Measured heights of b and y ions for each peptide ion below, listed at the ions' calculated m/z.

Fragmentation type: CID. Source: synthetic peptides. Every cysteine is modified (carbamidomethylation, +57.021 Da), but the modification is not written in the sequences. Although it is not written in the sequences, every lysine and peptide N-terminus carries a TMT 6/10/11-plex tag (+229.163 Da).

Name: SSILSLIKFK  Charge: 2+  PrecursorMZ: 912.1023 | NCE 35
317.202 8 b1
376.276 34 y1
404.234 26 b2
517.318 42 b3
523.344 32 y2
553.889 3 y5^2
597.405 11 y6^2
630.402 43 b4
650.934 36 b8^2
653.947 9 y7^2
710.489 16 y8^2
717.434 38 b5
724.468 20 b9^2
754.005 18 y9^2
830.518 33 b6
880.602 100 y3
943.603 36 b7
993.686 61 y4
1106.770 27 y5
1193.802 68 y6
1300.860 33 b8
1306.886 38 y7
1419.970 9 y8
1447.929 23 b9
1507.002 9 y9

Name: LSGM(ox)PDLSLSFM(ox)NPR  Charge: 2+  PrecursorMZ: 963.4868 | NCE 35
634.343 25 b4
846.423 75 b6
1080.551 100 y9
1292.630 50 y11

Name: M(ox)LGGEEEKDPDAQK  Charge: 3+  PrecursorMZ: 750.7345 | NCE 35
575.371 50 y3
630.372 12 y7^2
674.863 6 b8^2
694.893 12 y8^2
732.376 100 b9^2
733.375 75 b5
787.451 94 y5
838.416 25 b11^2
880.957 6 y12^2
937.499 12 y13^2

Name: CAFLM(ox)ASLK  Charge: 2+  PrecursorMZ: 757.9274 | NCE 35
376.276 88 y1
390.201 44 b1
461.238 45 b2
489.360 32 y2
527.812 3 y7^2
563.331 2 y8^2
576.392 62 y3
608.306 79 b3
647.429 70 y4
721.390 100 b4
794.464 40 y5
868.426 35 b5
907.548 37 y6
939.463 25 b6
1026.495 20 b7
1054.617 34 y7
1125.654 34 y8
1139.579 25 b8

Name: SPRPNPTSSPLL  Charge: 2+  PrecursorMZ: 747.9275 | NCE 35
245.186 2 y2
317.202 15 b1
342.239 21 y3
429.271 5 y4
439.756 2 b6^2
490.280 9 b7^2
516.303 3 y5
533.796 18 b8^2
541.304 2 y10^2
570.356 11 b3
577.312 53 b9^2
589.830 2 y11^2
617.350 40 y6
625.838 35 b10^2
667.409 4 b4
682.380 100 b11^2
714.403 19 y7
781.452 19 b5
925.499 7 y9
979.552 8 b7
1066.584 13 b8
1081.600 2 y10
1153.616 44 b9
1178.653 36 y11
1363.753 2 b11

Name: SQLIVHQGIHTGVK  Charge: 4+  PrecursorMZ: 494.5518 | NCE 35
238.176 2 y2^2
266.686 3 y3^2
295.190 2 y6^3
314.197 1 y7^3
317.202 7 b1
356.884 2 y8^3
376.276 58 y1
385.740 9 y5^2
402.570 8 y9^3
435.593 15 y10^3
442.282 6 y6^2
445.261 18 b2
448.265 32 b10^3
454.282 19 b6^2
470.793 14 y7^2
473.287 33 y11^3
475.344 40 y2
481.947 50 b11^3
500.954 9 b12^3
510.982 1 y12^3
518.311 34 b7^2
532.366 34 y3
533.977 15 b13^3
534.822 25 y8^2
546.822 16 b8^2
553.668 2 y13^3
558.345 59 b3
603.351 100 y9^2
633.413 21 y4
652.885 44 y10^2
671.429 59 b4
709.427 7 y11^2
722.417 1 b11^2
750.928 2 b12^2
770.472 29 y5
907.556 1 b6
940.578 2 y7

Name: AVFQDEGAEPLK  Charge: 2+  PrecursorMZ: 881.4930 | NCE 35
301.207 18 b1
376.276 37 y1
400.276 25 b2
489.360 5 y2
547.344 18 b3
586.413 100 y3
675.403 16 b4
715.455 12 y4
786.492 6 y5
790.430 62 b5
843.514 24 y6
919.472 19 b6
972.556 34 y7
976.494 7 b7
1047.531 17 b8
1087.583 11 y8
1176.573 39 b9
1215.642 4 y9
1362.710 8 y10
1386.710 3 b11
1461.779 2 y11

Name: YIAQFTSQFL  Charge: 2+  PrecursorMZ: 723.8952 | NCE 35
279.170 50 y2
407.229 10 y3
494.261 30 y4
506.318 30 b2
577.355 40 b3
595.309 30 y5
705.413 60 b4
742.377 20 y6
852.482 60 b5
870.436 20 y7
941.473 20 y8
953.529 70 b6
1040.561 30 b7
1168.620 100 b8

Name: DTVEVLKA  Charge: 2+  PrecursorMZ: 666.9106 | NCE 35
345.197 25 b1
446.245 18 b2
447.313 27 y2
545.313 18 b3
560.397 27 y3
622.387 100 b7^2
659.465 21 y4
674.356 35 b4
773.424 29 b5
788.508 29 y5
886.508 23 b6
887.576 26 y6
988.624 29 y7

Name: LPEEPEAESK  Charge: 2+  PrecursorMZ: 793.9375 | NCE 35
343.254 38 b1
376.276 3 y1
445.245 2 y6^2
463.308 17 y2
569.350 13 b3
592.350 6 y3
622.814 12 y9^2
663.387 13 y4
698.392 27 b4
889.483 48 y6
924.488 7 b6
995.525 2 b7
1018.525 12 y7
1124.567 10 b8
1147.568 2 y8
1211.599 2 b9
1244.621 100 y9

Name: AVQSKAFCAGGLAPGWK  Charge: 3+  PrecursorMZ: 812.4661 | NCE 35
301.207 4 b1
358.718 2 y4^2
376.276 11 y1
394.237 1 y5^2
400.276 2 b2
486.816 4 b5^2
522.334 4 b6^2
528.334 2 b3
543.319 1 y9^2
562.355 5 y2
595.869 12 b7^2
615.366 1 b4
619.377 4 y3
623.334 1 y10^2
675.884 17 b8^2
711.402 17 b9^2
716.429 64 y4
732.387 3 y12^2
739.913 12 b10^2
768.424 42 b11^2
787.466 20 y5
824.966 26 b12^2
860.484 100 b13^2
900.550 4 y6
911.016 3 y13^2
937.522 4 b15^2
954.532 6 y14^2
957.572 3 y7
972.624 2 b5
1014.593 9 y8
1018.561 6 y15^2
1030.561 8 b16^2
1043.661 1 b6
1068.095 3 y16^2
1085.630 4 y9
1190.730 1 b7
1245.661 4 y10
1392.730 1 y11
1463.767 2 y12
1648.925 1 b12
1719.962 3 b13

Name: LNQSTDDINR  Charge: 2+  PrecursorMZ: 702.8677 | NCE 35
289.162 3 y2
343.254 14 b1
367.177 2 y6^2
402.246 71 y3
457.297 12 b2
474.723 3 y8^2
517.273 72 y4
585.356 15 b3
632.300 3 y5
672.388 11 b4
733.348 5 y6
773.435 6 b5
820.380 11 y7
888.462 80 b6
948.438 4 y8
1003.489 100 b7
1062.481 25 y9
1116.573 11 b8
1230.616 15 b9

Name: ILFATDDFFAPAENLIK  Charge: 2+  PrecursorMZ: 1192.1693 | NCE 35
343.254 5 b1
376.276 11 y1
456.338 15 b2
489.360 8 y2
602.444 6 y3
603.407 22 b3
674.444 16 b4
716.487 14 y4
747.414 1 y11^2
775.492 10 b5
845.529 6 y5
855.451 1 y13^2
890.518 44 b6
916.567 3 y6
1005.545 56 b7
1013.619 100 y7
1084.656 43 y8
1152.614 33 b8
1231.725 25 y9
1299.682 45 b9
1370.719 84 b10
1378.793 45 y10
1467.772 1 b11
1493.820 35 y11
1538.809 3 b12
1608.847 13 y12
1667.852 5 b13
1709.895 17 y13
1780.932 16 y14
1781.895 11 b14
1894.979 4 b15
1928.000 9 y15